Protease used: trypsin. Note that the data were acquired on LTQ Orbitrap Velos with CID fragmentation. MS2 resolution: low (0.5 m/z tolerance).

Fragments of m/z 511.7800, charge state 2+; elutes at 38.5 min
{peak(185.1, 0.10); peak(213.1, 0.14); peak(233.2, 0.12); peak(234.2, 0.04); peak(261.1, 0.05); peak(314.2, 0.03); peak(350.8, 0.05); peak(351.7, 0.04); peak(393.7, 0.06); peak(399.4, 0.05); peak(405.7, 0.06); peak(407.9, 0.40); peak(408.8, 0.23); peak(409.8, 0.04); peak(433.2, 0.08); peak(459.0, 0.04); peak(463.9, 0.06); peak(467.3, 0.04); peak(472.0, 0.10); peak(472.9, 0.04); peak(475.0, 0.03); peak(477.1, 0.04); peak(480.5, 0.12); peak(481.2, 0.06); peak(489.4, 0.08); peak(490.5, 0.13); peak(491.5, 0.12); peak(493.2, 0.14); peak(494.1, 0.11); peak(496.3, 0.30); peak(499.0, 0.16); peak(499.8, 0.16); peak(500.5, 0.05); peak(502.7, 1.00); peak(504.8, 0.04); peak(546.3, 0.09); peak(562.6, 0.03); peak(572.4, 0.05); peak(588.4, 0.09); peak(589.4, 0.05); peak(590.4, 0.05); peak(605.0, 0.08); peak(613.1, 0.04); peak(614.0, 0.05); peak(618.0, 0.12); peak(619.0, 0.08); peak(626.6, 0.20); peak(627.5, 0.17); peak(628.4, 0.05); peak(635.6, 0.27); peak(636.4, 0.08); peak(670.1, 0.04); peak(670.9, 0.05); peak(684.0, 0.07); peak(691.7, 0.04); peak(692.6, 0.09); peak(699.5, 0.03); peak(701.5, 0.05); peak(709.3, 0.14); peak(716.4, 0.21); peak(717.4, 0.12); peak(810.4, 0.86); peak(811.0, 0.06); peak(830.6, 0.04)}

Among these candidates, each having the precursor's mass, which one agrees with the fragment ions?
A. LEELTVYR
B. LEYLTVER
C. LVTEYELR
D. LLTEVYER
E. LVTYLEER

Selected: E, LVTYLEER. Matched b and y ions per candidate: 0 for A, 1 for B, 5 for C, 1 for D and 9 for E.

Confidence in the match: very high
Fragment ions:
- 502.7: prec-H2O++
- 810.4: y(6)
- 709.3: y(5)
- 213.1: b(2)
- 185.1: a(2)
- 546.3: y(4)
- 433.2: y(3)
- 701.5: b(6)-H2O
- 572.4: b(5)-H2O
- 477.1: b(4)
- 314.2: b(3)